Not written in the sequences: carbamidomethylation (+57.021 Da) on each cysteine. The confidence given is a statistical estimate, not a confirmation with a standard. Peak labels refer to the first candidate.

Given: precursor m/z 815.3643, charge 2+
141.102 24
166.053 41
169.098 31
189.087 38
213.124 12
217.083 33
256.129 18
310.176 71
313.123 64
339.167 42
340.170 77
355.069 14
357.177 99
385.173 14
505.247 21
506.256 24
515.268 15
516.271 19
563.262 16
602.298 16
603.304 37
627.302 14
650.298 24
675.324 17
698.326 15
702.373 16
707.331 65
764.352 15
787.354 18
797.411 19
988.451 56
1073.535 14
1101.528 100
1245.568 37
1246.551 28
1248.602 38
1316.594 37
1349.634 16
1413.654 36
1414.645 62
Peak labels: y1 +M[Oxidation] 166.053, y2 +F 313.123, y4 +HL 563.262, y5 +S 650.298, y6 +H 787.354, y10 1245.568, y11 +A 1316.594, y12 +P 1413.654, y12++ 707.331, b2 +SE 217.083, b4 +PA 385.173, y12-H2O++ 698.326, a2 189.087, a4 357.177, internal-PAS 256.129, internal-PASEEL 627.302
Ranked matches:
* SEPASEELHSHLFM[Oxidation] (confidence 0.99)
PTMs: oxidation on M14
Elemental formula: C70H104N18O25S
Calculated monoisotopic mass: 1628.7141 Da
Precursor mass error: -0.0 ppm
Share of listed intensity explained: 42%
Bond coverage: 8 of 13
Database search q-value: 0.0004
Protein: N-terminal acetyltransferase B complex subunit MDM20 homolog (LOC113502879, A0A7E5WIA1)
Location: 111-124
Species: Trichoplusia ni
Precursor neutral mass: 1628.714 Da
Termini: one end was not made by the enzyme
Order not fixed by the main ion series: S1-E2, S5-L8, H11-L12

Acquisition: Species listed for the study: Spodoptera frugiperda and Trichoplusia ni. Sample conditions: strain: High Five; material: cells; extract: tryptic peptides, high pH reversed-phase prefractionated; method: MaxQuant Andromeda peak list, HCD FTMS. Cleaved with trypsin. Peaks come from MaxQuant's processed lists, in which most multiply charged fragments are given as 1+.